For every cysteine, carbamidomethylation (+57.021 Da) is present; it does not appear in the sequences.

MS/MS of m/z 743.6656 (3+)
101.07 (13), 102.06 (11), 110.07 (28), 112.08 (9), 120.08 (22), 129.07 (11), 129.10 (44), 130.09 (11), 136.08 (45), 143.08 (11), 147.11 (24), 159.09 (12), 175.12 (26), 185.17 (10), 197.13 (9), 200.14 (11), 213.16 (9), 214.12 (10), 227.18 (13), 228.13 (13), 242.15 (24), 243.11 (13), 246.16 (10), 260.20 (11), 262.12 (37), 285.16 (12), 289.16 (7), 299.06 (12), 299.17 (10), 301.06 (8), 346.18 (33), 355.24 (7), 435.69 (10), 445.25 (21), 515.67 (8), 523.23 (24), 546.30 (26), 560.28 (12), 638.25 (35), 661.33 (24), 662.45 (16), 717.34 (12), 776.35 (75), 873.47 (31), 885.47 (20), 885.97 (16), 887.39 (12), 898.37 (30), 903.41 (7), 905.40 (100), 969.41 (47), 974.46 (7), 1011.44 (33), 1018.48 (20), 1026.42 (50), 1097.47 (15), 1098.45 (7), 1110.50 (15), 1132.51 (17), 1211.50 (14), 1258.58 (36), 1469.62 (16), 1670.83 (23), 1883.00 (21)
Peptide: DGGGHVDPYAGANLEDDTVGGGR (almost certain, 99%)
Modifications: none | Elemental formula: C91H137N29O37 | Calculated monoisotopic mass: 2227.9730 Da | Share of listed intensity explained: 59% | Cleavages seen: 16 of 22 | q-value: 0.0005 | Protein: Syntaxin, putative (Tb10.61.1980, Q388D5) | Organism: Trypanosoma brucei | Neutral mass: 2227.975 Da | Order taken from the database: D1-H5, P8-Y9
What each peak is: 101.07 internal AG-CO, 102.06 imm. E, 110.07 imm. H, 129.07 internal AG, 136.08 imm. Y, 175.12 y1, 200.14 internal NL-CO, 214.12 internal VGG, 228.13 internal NL, 243.11 internal GAN, 262.12 b6²⁺, 289.16 y3, 299.17 internal ANL, 346.18 y4, 445.25 y5, 523.23 b6, 546.30 y6, 638.25 b7, 661.33 y7, 776.35 y8, 887.39 y9-H2O, 898.37 b9, 903.41 y18²⁺, 905.40 y9, 969.41 b10, 1018.48 y10, 1026.42 b11, 1097.47 b12, 1132.51 y11, 1211.50 b13

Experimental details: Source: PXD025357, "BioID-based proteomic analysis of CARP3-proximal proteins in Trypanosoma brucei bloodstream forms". The sample comes from Trypanosoma brucei. Recorded for this sample: material: cells; time: bloodstream form. Digest: trypsin. The mass spectrometer used for acquisition was Q Exactive. Processing: isotope clusters collapsed and converted to charge 1; other peaks left as measured.